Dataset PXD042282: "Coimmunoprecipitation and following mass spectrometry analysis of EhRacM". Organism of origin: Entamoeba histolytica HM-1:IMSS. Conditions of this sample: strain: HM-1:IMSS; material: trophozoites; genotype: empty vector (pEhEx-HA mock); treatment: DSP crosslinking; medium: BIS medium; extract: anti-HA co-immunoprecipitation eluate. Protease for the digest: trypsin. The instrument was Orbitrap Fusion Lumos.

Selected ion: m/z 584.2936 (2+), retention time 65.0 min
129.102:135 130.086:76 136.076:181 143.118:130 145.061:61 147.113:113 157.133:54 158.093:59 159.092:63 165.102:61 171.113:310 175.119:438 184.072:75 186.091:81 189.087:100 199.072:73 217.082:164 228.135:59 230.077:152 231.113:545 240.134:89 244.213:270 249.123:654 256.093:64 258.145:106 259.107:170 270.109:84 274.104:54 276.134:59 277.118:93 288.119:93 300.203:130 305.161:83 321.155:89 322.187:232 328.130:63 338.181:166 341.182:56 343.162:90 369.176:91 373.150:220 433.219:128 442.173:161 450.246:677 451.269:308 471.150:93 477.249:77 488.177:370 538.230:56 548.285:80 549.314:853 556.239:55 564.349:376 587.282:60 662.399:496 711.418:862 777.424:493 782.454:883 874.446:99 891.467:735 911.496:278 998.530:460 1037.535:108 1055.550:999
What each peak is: y1 175.12; y2 322.19; y3 450.25; y4 549.31; y5 662.40; y6 777.42; y7 891.47; b2 277.12; y1-NH3 158.09; y2-NH3 305.16; y3-NH3 433.22; y7-NH3 874.45; b2-H2O 259.11; b3-H2O 373.15; b4-H2O 488.18; a2 249.12; internal-NDL 343.16
Sequence: EFNDLVQFR (99%)
Elemental formula: C53H78N14O16
Monoisotopic mass: 1166.5720 Da
Matched intensity: 40%
Protein match: TNase-like domain-containing protein (EHI_005150, C4M0A8)
Measured neutral mass: 1166.573 Da
Residues whose order the peaks leave open: E1-F2
Likely interfering peptide: LGSEAFIIYR, 2+, precursor 584.82. Ions: b2 171.11; b3 258.15; y2 338.18; y3 451.27; y4 564.35; y5 711.42; y6 782.45; y7 911.50; y8 998.53; y9 1055.55